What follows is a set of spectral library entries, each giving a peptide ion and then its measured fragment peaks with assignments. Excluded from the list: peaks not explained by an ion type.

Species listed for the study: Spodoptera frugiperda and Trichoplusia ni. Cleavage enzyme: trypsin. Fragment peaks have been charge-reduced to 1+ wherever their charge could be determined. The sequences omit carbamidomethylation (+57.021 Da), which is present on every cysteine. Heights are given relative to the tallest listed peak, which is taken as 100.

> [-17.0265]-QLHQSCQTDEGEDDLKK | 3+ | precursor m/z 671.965
110.072 33 Imm-H
129.102 100 y1-H2O
130.087 19 y1-NH3
133.043 19 Imm-C(cam)
147.113 35 y1
216.098 29 QS internal
217.082 23 TD internal
275.208 31 y2
362.182 47 b3
388.292 25 y3
490.241 58 b4
559.262 23 b5-H2O
577.273 56 b5
618.346 20 y5
709.308 20 a6
719.288 34 b6-H2O
737.303 39 b6
804.410 63 y7
865.360 29 b7
915.442 39 y8-H2O
933.453 32 y8
1048.479 39 y9
1081.438 19 b9
1149.530 21 y10
ID confidence: high

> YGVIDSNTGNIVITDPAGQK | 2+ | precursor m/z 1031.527
129.102 9 y1-H2O
130.087 3 y1-NH3
136.076 7 Imm-Y
147.113 7 y1
169.097 3 PA internal
201.123 3 ID-CO internal
221.092 26 b2
226.118 3 PAG internal
229.118 7 ID internal
320.161 30 b3
332.193 13 y3
354.177 9 PAGQ internal
385.208 3 GVID internal
403.232 4 y4
500.283 100 y5
615.311 11 y6
716.358 21 y7
829.442 23 y8
928.510 21 y9
1041.597 6 y10
1212.662 9 y12
1313.714 5 y13
1427.762 3 y14
1514.792 3 y15
1629.811 5 y16
ID confidence: high

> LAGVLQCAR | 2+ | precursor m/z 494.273
157.133 39 a2
158.092 17 y1-NH3
175.119 100 y1
185.129 26 b2
228.134 11 AGV internal
242.150 37 b3
313.223 12 a4
341.218 61 b4
406.186 12 y3
534.244 25 y4
647.329 51 y5
803.418 51 y7
874.455 25 y8
ID confidence: high

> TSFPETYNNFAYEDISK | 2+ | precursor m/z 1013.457
120.081 100 Imm-F
129.102 12 y1-H2O
130.087 6 y1-NH3
136.076 19 Imm-Y
147.113 12 y1
161.092 6 a2
171.077 7 b2-H2O
189.087 10 b2
199.108 22 PE-CO internal
216.134 6 y2-H2O
227.103 33 PE internal
234.145 29 y2
245.130 5 FP internal
310.140 15 PET-H2O internal
318.145 14 b3-H2O
328.150 22 PET internal
347.229 10 y3
376.160 4 NNF internal
408.142 9 YED internal
462.257 13 y4
479.177 4 AYED internal
591.299 10 y5
605.256 6 PETYN internal
754.363 18 y6
825.400 21 y7
972.467 14 y8
1086.509 9 y9
1200.553 14 y10
1363.619 9 y11
1464.666 13 y12
1672.745 9 y14-H2O
1690.764 11 y14
ID confidence: high

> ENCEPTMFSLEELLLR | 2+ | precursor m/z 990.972
120.081 14 Imm-F
133.043 18 Imm-C(cam)
175.119 27 y1
181.097 4 PT-H2O internal
199.108 5 PT internal
226.082 14 b2-H2O
244.093 8 b2
288.203 11 y2
290.081 13 CE internal
386.113 15 b3-H2O
401.286 4 y3
404.124 10 b3
514.375 7 y4
643.417 7 y5
772.459 9 y6
885.539 6 y7
972.575 24 y8
1119.642 32 y9
1250.680 14 y10
1351.728 7 y11
1430.766 5 y12-H2O
1448.780 100 y12
1577.826 8 y13
ID confidence: high